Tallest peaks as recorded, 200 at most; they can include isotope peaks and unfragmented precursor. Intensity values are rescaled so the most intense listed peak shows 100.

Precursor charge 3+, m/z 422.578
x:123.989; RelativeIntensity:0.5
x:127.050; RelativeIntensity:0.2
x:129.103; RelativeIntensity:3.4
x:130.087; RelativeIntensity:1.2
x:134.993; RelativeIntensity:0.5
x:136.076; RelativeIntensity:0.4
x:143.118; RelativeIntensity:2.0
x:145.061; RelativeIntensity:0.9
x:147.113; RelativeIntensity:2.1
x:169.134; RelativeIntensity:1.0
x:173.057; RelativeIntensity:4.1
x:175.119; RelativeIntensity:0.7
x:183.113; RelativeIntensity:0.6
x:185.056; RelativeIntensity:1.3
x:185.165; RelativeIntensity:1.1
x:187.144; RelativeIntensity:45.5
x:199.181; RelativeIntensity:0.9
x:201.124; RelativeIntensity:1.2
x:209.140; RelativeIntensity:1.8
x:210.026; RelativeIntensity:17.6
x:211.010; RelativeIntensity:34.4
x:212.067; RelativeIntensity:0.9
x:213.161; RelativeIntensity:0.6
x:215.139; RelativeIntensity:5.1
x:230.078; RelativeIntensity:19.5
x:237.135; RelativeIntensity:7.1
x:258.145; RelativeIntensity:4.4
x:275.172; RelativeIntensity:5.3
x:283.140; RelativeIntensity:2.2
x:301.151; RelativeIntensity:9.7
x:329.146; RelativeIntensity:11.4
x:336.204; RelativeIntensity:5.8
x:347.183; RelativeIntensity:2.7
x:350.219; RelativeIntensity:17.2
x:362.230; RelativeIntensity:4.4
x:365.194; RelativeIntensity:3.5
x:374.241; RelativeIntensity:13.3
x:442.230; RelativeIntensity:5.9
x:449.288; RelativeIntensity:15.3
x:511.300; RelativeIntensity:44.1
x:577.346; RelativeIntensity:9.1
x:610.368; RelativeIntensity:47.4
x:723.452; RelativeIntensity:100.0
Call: TLDGGVLVHVQK (confident, 99%)
Mods: none; Formula: C56H96N16O17; Intensity explained: 80%; Organism: Homo sapiens; Precursor neutral mass: 1264.712 Da; Termini: one end was not made by the enzyme; Stretches of unproven order: T1-L2, D3-V6
Labelled peaks:
y1-H2O	129.103
y1-NH3	130.087
internal DG-CO	145.061
y1	147.113
internal DG	173.057
internal VL-CO	185.165
a2	187.144
internal VH-CO	209.140
internal VL	213.161
b2	215.139
internal DGG	230.078
internal VH	237.135
y2-NH3	258.145
y2	275.172
internal DGGV	329.146
internal VHV	336.204
internal LVH	350.219
y6++	362.230
internal HVQ	365.194
y3	374.241
internal VLVH	449.288
y4	511.300
y5	610.368
y6	723.452

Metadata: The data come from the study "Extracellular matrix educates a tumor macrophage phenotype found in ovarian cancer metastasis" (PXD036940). The specimen is from Homo sapiens. The sample was digested using trypsin. Which instrument? Q Exactive.